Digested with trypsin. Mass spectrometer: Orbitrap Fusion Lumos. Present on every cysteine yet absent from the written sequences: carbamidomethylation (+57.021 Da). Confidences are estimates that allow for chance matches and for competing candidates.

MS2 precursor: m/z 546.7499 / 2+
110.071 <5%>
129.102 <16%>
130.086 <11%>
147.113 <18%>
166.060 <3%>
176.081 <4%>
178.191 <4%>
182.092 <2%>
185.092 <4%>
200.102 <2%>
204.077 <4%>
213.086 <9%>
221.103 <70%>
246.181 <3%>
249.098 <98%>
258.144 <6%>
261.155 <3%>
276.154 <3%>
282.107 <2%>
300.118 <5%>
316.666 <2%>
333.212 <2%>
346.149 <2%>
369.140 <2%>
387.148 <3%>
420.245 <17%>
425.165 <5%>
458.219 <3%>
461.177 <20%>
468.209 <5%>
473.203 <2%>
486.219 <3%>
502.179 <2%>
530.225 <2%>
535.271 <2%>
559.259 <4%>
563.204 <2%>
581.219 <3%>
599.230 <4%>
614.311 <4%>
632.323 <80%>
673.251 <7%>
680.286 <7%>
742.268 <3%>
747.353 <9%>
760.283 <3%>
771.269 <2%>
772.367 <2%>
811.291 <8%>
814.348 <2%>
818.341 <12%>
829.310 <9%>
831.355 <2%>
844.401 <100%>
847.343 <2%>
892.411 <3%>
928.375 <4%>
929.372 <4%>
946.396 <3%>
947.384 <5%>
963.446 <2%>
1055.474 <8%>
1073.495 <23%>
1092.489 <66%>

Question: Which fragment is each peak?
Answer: 147.113 = y1; 246.181 = y2; 333.212 = y3; 420.245 = y4; 535.271 = y5; 632.323 = y6; 316.666 = y6++; 747.353 = y7; 844.401 = y8; 249.098 = b2; 346.149 = b3; 461.177 = b4; 673.251 = b6; 760.283 = b7; 946.396 = b9; 129.102 = y1-H2O; 130.086 = y1-NH3; 614.311 = y6-H2O; 963.446 = y9-H2O; 829.310 = b8-H2O; 928.375 = b9-H2O; 221.103 = a2; 1092.489 = p; 185.092 = internal-PD-CO; 213.086 = internal-PD; 282.107 = internal-PDS-H2O; 300.118 = internal-PDS; 387.148 = internal-PDSS; 425.165 = internal-PDPD; 486.219 = internal-PDSSV; 599.230 = internal-PDPDSS; 110.071 = imm. H; 929.372 = b9-H2O iso1

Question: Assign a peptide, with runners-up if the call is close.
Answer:
  [Gln->pyro-Glu]-QHPDPDSSVK, very strong, 99%

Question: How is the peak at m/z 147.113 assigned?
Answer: m/z 147.113 represents y1, namely the last residue (K), charge 1+.

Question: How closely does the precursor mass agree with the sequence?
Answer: The error is -2.8 ppm relative to the theoretical m/z of 546.7515.